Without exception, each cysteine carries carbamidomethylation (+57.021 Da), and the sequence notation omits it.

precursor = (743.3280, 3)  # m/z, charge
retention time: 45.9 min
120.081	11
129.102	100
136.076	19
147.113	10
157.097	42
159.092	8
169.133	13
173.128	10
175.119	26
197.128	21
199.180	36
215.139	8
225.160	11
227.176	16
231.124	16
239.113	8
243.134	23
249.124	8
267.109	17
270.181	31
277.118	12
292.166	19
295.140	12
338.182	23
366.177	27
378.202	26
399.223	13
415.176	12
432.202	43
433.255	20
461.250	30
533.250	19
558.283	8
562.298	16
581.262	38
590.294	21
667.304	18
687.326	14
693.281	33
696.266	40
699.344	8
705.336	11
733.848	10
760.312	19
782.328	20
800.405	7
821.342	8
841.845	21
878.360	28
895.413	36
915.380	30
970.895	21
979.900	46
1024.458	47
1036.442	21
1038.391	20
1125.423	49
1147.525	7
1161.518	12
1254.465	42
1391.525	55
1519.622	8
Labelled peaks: 175.119 = y1 | 432.202 = y3 | 533.250 = y4 | 693.281 = y5 | 821.342 = y6 | 878.360 = y7 | 1038.391 = y8 | 1125.423 = y9 | 1254.465 = y10 | 1391.525 = y11 | 696.266 = y11²⁺ | 1519.622 = y12 | 760.312 = y12²⁺ | 841.845 = y13²⁺ | 915.380 = y14²⁺ | 979.900 = y15²⁺ | 1036.442 = y16²⁺ | 157.097 = b1 | 270.181 = b2 | 399.223 = b3 | 415.176 = y3-NH3 | 970.895 = y15-H2O²⁺ | 667.304 = b10-NH3²⁺ | 129.102 = a1 | 215.139 = internal-IE-CO | 239.113 = internal-HE-CO | 243.134 = internal-IE | 249.124 = internal-EF-CO | 267.109 = internal-HE | 277.118 = internal-EF | 292.166 = internal-YK | 120.081 = immonium F | 136.076 = immonium Y
Leading candidate: (+43.01)-LIEFYKHESCGQCTPCR - high
Modified residues: carbamylation on the N-terminus
Formula: C93H142N28O30S3
Explained intensity: 62%
Bonds covered: 15 of 16
Protein's organism: Homo sapiens
Order not fixed by the main ion series: P15-C16

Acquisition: In terms of species, the sample is from Homo sapiens. Cleavage enzyme: trypsin. Fragmentation was done with HCD.